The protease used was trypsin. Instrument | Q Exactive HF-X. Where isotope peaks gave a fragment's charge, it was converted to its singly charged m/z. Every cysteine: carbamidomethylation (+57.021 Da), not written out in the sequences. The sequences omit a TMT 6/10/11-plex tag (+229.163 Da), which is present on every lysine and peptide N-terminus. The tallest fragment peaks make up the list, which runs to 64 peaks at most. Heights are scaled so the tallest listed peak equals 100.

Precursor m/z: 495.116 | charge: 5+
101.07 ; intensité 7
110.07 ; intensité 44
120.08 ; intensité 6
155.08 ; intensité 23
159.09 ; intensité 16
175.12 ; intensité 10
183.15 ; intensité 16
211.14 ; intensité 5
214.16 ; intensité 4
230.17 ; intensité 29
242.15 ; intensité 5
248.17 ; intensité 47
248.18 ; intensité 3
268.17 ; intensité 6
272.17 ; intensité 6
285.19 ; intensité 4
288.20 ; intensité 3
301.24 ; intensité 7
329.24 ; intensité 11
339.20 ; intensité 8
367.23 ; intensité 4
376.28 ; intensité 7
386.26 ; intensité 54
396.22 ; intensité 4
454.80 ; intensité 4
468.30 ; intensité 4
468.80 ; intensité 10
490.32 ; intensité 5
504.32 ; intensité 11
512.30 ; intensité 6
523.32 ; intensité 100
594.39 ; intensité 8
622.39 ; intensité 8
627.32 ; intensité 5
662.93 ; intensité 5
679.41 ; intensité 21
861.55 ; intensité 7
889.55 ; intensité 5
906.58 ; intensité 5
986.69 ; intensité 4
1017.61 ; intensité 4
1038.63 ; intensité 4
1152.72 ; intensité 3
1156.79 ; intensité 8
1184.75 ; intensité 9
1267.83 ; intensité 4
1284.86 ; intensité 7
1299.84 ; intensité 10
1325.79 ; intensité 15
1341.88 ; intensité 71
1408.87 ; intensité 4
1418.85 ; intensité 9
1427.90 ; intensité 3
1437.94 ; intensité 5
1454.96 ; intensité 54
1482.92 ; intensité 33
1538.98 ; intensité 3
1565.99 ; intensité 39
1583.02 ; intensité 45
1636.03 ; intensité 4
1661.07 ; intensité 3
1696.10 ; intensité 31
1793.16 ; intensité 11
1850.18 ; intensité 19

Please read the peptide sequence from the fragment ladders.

At charge 5+, a precursor m/z of 495.116 gives a neutral mass of 2470.544 Da.

y ladder as read from the C-terminus, with water plus a proton (19.018) as the base:
y1 175.12: +156.10 = R
y2 272.17: +97.05 = P
y4 986.69: +714.52 = a mass that would fit K(+229.16) + K(+229.16)
y6 1156.79: +170.10 = tentatively A + V, or G + L/I, order unknown
y7 1284.86: +128.07 = Q
y8 1341.88: +57.02 = G
y9 1454.96: +113.08 = L/I
y10 1583.02: +128.06 = Q
y11 1696.10: +113.08 = L/I
y12 1793.16: +97.06 = P
y13 1850.18: +57.02 = G
From the end of the y ladder to the whole peptide (MH+): 621.37 = an open gap

b ions read from the N-terminal end; the starting point is a proton (1.007):
b1 329.24: +328.23 = V with the terminal +229.16
b2 386.26: +57.02 = G
b3 523.32: +137.06 = H
b4 622.39: +99.07 = V
b5 679.41: +57.02 = G
b7 889.55: +210.14 = tentatively L/I + P, order unknown
b8 1017.61: +128.06 = Q

That gives VGHVGPLQLGQ[170.10][714.52]PR; these steps do not settle the rest. Any L could be I.

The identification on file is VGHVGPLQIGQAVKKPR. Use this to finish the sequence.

AV weighs 170.106, for the gap of 170.10.
K[TMT6plex]K[TMT6plex] weighs 714.516, for the gap of 714.52.
Whole peptide: calculated 2470.547 Da, measured 2470.544.

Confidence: 99%
Peak assignments: 101.07 [Imm-Q], 110.07 [Imm-H], 155.08 [internal-GP], 175.12 [y1+], 183.15 [internal-PL-CO], 211.14 [internal-PL], 214.16 [internal-LQ-CO], 230.17 [intact tag], 242.15 [internal-LQ], 268.17 [internal-GPL], 272.17 [y2+], 301.24 [a1+], 329.24 [b1+], 339.20 [internal-PLQ], 386.26 [b2+], 396.22 [internal-GPLQ], 523.32 [b3+], 594.39 [a4+], 622.39 [b4+], 662.93 [y8-NH3++], 679.41 [b5+], 861.55 [a7+], 889.55 [b7+], 986.69 [y4+], 1017.61 [b8+], 1156.79 [y6+], 1267.83 [y7-NH3+], 1284.86 [y7+], 1341.88 [y8+], 1437.94 [y9-NH3+], 1454.96 [y9+], 1565.99 [y10-NH3+], 1583.02 [y10+], 1696.10 [y11+], 1793.16 [y12+], 1850.18 [y13+]